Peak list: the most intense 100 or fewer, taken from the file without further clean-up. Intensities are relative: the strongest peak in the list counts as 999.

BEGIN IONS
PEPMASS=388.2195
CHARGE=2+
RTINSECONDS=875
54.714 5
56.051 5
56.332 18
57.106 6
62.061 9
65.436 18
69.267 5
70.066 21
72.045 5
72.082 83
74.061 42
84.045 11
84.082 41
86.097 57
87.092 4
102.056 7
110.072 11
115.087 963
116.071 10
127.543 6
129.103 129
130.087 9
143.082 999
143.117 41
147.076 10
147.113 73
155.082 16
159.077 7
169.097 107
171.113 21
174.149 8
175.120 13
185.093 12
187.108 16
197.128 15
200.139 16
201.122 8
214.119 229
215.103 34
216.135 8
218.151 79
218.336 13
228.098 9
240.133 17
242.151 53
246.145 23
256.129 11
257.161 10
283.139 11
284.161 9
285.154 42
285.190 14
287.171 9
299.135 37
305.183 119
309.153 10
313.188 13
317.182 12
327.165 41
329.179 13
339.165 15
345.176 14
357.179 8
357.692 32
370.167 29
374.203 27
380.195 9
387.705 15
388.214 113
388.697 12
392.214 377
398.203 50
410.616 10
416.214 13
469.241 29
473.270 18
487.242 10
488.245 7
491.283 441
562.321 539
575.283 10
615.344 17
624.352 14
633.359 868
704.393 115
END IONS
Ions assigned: immonium V at 72.082, immonium K-NH3 at 84.082, a2+ at 115.087, y1-H2O+ at 129.103, y1-NH3+ at 130.087, b2+ at 143.082, int AV-CO at 143.117, y1+ at 147.113, int SA at 159.077, int VS-H2O at 169.097, int AV at 171.113, int VS at 187.108, y2-H2O+ at 200.139, y2-NH3+ at 201.122, b3+ at 214.119, y2+ at 218.151, int AAV at 242.151, y5++ at 246.145, a4+ at 257.161, b4+ at 285.154, y3-H2O+ at 287.171, y3+ at 305.183, int AAAV at 313.188, y7++ at 317.182, int AVSS at 345.176, y4-H2O+ at 374.203, y4+ at 392.214, y5-H2O+ at 473.270, y5+ at 491.283, y6+ at 562.321, y7-H2O+ at 615.344, y7+ at 633.359, y8+ at 704.393
Sequences that fit:
#1 AAAAVSSAK [high]
Modifications: none
Precursor error: +1.1 ppm
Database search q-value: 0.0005
Protein's organism: Homo sapiens

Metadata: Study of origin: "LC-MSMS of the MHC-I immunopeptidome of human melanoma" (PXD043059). Origin (species): Homo sapiens. Recorded for this sample: extract: MHC class I immunoprecipitated peptides. Prep note: protease digestion skipped. MS/MS acquired on orbitrap.